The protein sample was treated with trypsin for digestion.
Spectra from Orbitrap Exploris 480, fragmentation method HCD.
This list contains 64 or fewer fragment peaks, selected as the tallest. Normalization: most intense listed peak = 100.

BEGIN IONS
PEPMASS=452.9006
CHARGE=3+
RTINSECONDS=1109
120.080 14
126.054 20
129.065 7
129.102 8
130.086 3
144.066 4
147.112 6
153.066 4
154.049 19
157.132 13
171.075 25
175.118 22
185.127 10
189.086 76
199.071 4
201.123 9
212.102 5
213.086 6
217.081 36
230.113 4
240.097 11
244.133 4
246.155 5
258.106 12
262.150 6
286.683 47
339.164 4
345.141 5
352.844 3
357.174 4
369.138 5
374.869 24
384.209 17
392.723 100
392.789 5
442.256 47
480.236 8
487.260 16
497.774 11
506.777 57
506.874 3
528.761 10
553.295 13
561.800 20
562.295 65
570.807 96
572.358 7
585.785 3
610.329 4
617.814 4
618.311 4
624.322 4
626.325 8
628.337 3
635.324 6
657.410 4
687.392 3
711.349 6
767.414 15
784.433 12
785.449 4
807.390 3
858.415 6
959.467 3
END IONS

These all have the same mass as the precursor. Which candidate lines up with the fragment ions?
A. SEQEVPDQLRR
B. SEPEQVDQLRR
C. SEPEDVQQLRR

Chosen: A (SEQEVPDQLRR). Matched fragment ions of the b and y series: 12 for A, 7 for B and 6 for C.

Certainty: very strong
Annotated peaks:
  175.118 y1
  189.086 a2
  199.071 b2-H2O
  213.086 internal PD
  217.081 b2
  230.113 internal EQ-CO
  240.097 internal EQ-H2O
  258.106 internal EQ
  286.683 y4²⁺
  339.164 internal QEV-H2O
  345.141 b3
  357.174 internal QEV
  384.209 y6-NH3²⁺
  392.723 y6²⁺
  442.256 y7²⁺
  497.774 y8-H2O²⁺
  506.777 y8²⁺
  561.800 y9-H2O²⁺
  562.295 y9-NH3²⁺
  570.807 y9²⁺
  572.358 y4
  610.329 internal PDQLR
  626.325 y10-H2O²⁺
  635.324 y10²⁺
  687.392 y5
  767.414 y6-NH3
  784.433 y6